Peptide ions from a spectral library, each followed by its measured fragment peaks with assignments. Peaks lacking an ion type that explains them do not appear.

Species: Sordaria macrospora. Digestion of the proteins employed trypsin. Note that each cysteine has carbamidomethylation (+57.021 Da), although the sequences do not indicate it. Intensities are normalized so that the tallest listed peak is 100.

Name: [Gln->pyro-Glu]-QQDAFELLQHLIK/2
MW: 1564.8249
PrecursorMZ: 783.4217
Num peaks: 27
120.081 18 immonium F
129.102 9 y1-H2O
130.086 10 y1-NH3
147.113 18 y1
240.097 21 b2
251.149 3 int HL
260.197 7 y2
277.117 13 int FE
338.098 4 b3-NH3
355.124 100 b3
373.280 5 y3
379.207 6 int LQH
390.204 3 int FEL
398.167 20 a4
426.163 80 b4
492.292 10 int LLQH
510.341 19 y4
545.234 3 a5
573.231 21 b5
621.368 7 y5-NH3
638.398 19 y5
702.274 15 b6
751.482 26 y6
864.567 25 y7
976.588 6 y8-NH3
993.606 31 y8
1140.669 6 y9
Match probability: 0.99

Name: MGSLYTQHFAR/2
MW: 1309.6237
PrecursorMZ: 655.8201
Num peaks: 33
104.053 20 immonium M
136.076 11 immonium Y
173.128 8 int SL-CO
175.119 12 y1
189.069 14 b2
201.123 4 int SL
246.156 10 y2
258.091 21 b3-H2O
276.101 35 b3
361.191 10 a4
371.174 8 b4-H2O
380.196 4 y6(2+)
389.187 4 b4
393.224 18 y3
452.725 4 y7-H2O(2+)
461.730 13 y7(2+)
518.272 8 y8(2+)
530.284 31 y4
552.782 6 y9-H2O(2+)
561.788 7 y9(2+)
590.300 11 y10(2+)
641.316 4 y5-NH3
646.813 5 parent-H2O(2+)
658.342 28 y5
742.358 4 y6-NH3
759.390 86 y6
904.444 6 y7-H2O
905.427 6 y7-NH3
922.453 100 y7
1035.537 17 y8
1122.568 10 y9
1161.580 8 y10-H2O
1179.597 21 y10
Match probability: 0.99

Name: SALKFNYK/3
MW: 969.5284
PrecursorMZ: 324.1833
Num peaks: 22
84.081 33 immonium K-NH3
86.097 81 immonium L/I
120.081 7 immonium F
129.102 100 y1-H2O
130.087 7 y1-NH3
131.081 77 a2
136.076 8 immonium Y
147.113 10 y1
157.133 22 int AL-CO
159.077 18 b2
185.128 2 int AL
242.186 3 int LK
262.117 13 int FN
310.174 16 y2
341.682 6 y5-NH3(2+)
350.194 6 y5(2+)
406.736 3 y6(2+)
424.219 10 y3
554.258 6 y4-NH3
571.287 54 y4
682.358 3 y5-NH3
699.381 23 y5
Match probability: 0.99

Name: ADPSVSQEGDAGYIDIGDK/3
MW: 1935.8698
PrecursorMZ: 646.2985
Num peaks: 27
147.112 8 y1
159.077 18 a2
167.081 20 int PS-H2O
185.092 11 int PS
187.071 19 b2
216.098 19 int SQ
229.118 9 int ID
262.141 7 y2
266.150 24 int PSV-H2O
284.160 11 int PSV
319.161 44 y3
345.140 6 int SQE
353.145 16 b4-H2O
432.244 60 y4
449.200 9 int GYID
452.213 19 b5-H2O
470.226 9 b5
499.250 5 int PSVSQ
547.272 79 y5
628.293 5 int PSVSQE
660.356 98 y6
685.317 4 b7
823.423 32 y7
880.437 100 y8
951.475 33 y9
1114.456 6 b12
1123.508 15 y11
Match probability: 0.99